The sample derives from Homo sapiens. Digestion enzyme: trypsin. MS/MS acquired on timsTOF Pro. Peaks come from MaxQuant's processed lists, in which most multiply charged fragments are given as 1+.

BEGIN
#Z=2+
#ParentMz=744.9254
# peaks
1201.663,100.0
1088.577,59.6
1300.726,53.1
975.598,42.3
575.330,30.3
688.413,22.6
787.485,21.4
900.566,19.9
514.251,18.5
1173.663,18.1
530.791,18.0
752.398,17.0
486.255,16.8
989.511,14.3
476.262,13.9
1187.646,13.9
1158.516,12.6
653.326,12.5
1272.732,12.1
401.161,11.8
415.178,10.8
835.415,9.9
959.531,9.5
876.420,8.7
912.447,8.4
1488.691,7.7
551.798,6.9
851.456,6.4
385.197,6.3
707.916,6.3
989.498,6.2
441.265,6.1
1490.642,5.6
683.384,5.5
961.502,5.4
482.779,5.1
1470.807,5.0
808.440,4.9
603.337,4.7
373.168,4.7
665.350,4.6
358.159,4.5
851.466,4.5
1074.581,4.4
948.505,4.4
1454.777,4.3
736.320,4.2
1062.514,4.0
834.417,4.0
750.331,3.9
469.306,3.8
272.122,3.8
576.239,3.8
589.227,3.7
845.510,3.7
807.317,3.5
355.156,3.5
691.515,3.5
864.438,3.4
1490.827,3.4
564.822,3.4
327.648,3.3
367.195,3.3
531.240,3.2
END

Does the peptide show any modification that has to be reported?
None.

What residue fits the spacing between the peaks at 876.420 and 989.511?
For a gap of 113.091, the match is leucine or isoleucine (L/I), with residue mass 113.084.

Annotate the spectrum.
m/z 975.598: y9
m/z 358.159: b3
m/z 415.178: b4
m/z 514.251: b5
m/z 876.420: b8
m/z 989.511: b9
m/z 1088.577: b10
m/z 1201.663: b11
m/z 1300.726: b12
m/z 486.255: b9-18^2+
m/z 1173.663: a11
m/z 1272.732: a12
m/z 272.122: int DGV
m/z 476.262: int PQHL
m/z 575.330: int PQHLV
m/z 688.413: int PQHLVL

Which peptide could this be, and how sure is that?
IEDGVPQHLVLVLG (high)

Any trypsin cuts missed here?
None were missed.

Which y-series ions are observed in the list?
y9.